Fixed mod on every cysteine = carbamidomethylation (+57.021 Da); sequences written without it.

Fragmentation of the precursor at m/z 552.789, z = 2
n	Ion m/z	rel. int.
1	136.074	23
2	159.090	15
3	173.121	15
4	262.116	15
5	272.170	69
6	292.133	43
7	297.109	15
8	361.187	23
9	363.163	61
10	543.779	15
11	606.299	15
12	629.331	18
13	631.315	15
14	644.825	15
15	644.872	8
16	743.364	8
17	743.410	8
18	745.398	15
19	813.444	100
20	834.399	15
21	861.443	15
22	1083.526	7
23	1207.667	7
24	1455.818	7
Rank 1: YQAIIEDPR
Conf.: 95%
Elemental formula: C49H77N13O16
Monoisotopic mass: 1103.5611 Da
Backbone bonds with an ion: 4 of 8
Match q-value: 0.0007
Residues the ladder does not order: Y1-Q2, I5-D7, P8-R9
Assigned peaks:
* 272.170 = y2
* 629.331 = y5
* 813.444 = y7
* 292.133 = b2
* 363.163 = b3
* 543.779 = p-H2O++
* 136.074 = Y immonium

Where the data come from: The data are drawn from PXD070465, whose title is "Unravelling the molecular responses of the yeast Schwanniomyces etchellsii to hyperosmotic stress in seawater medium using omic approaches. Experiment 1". Sample details: organism: Schwanniomyces etchellsii; strain: CECT 11406; material: yeast cells. The sample was digested using trypsin. The mass spectrometer used for acquisition was TripleTOF 6600+.